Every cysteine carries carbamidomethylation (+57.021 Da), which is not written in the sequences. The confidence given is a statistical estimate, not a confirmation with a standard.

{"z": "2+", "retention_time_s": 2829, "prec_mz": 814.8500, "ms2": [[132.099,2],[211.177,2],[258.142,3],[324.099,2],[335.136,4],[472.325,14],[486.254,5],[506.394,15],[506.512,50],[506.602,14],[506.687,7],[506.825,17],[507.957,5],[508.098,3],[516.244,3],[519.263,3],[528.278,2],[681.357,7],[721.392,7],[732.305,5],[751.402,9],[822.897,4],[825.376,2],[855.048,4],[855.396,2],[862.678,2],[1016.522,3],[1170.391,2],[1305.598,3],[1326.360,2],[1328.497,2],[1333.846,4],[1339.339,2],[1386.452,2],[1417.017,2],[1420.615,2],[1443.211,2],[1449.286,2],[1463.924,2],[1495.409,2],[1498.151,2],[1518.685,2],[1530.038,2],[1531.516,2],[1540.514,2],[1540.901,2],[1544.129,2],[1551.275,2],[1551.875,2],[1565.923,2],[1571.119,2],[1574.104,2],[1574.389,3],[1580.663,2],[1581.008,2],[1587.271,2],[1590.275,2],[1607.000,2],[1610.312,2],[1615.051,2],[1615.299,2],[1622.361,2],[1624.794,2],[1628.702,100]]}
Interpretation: CYECNSPDTEIIK, probability 60%
Observed mass: 1627.685 Da
Fragment annotation: 1016.522 y9, 1305.598 y11 +EC, 324.099 b2 +CY, 1628.702 parent

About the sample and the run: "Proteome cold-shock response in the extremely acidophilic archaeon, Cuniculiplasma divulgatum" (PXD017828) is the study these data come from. The specimen is from Cuniculiplasma divulgatum. The sample: strain: S5 (JCM 30642T); material: cells; medium: modified DSMZ medium 88. The sample was digested using trypsin.